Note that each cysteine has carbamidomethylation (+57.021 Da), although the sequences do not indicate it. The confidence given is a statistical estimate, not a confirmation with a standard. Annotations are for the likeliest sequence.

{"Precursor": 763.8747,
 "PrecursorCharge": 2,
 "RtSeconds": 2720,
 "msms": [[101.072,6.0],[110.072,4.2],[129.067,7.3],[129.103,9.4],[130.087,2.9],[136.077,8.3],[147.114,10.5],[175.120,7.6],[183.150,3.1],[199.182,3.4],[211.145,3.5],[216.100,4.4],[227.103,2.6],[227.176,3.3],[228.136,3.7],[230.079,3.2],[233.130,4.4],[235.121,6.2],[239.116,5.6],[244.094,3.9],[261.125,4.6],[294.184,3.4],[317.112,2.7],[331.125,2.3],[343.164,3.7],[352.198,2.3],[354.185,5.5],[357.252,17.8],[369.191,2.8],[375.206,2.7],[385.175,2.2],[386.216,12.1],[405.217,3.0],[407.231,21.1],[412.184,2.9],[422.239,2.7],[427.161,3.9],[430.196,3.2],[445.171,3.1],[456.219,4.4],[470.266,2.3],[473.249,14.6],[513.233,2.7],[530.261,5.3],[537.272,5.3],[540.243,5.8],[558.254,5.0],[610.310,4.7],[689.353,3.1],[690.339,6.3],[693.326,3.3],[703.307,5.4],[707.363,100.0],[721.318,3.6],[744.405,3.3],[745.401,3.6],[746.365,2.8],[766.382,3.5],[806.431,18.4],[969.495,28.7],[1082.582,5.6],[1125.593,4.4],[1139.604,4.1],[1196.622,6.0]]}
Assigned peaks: {"y(1)": 175.120, "y(3)": 386.216, "y(4)": 473.249, "y(5)": 610.310, "y(6)": 707.363, "y(7)": 806.431, "y(8)": 969.495, "y(9)": 1082.582, "y(10)": 1139.604, "y(11)": 1196.622, "b(2)": 129.067, "b(3)": 216.100, "b(4)": 331.125, "b(6)": 445.171, "b(7)": 558.254, "b(8)": 721.318, "y(3)-NH3": 369.191, "y(4)-NH3": 456.219, "y(6)-H2O": 689.353, "y(6)-NH3": 690.339, "b(6)-H2O": 427.161, "b(7)-H2O": 540.243, "b(8)-H2O": 703.307, "a(2)": 101.072, "a(7)": 530.261, "a(8)": 693.326, "internal GGL": 228.136, "internal DGG": 230.079, "internal PH": 235.121, "internal SDGG": 317.112, "internal DGGL": 343.164, "immonium H": 110.072, "immonium Y": 136.077}
Matches: {"GASDGGLYVPHSPNR": 0.99}
Mods: none; Formula: C65H99N21O22; Explained intensity: 67%; Backbone bonds with an ion: 12 of 14; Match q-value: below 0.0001; Taxon: Candida albicans; Measured neutral mass: 1525.735 Da; Stretches of unproven order: G1-A2, P13-N14

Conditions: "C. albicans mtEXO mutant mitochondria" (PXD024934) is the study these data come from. The biological source of the sample is Candida albicans. Conditions of this sample: material: isolated mitochondria; extract: FASP trypsin digest. Digestion enzyme: trypsin. The instrument in this experiment was LTQ Orbitrap Elite; ions were fragmented by HCD.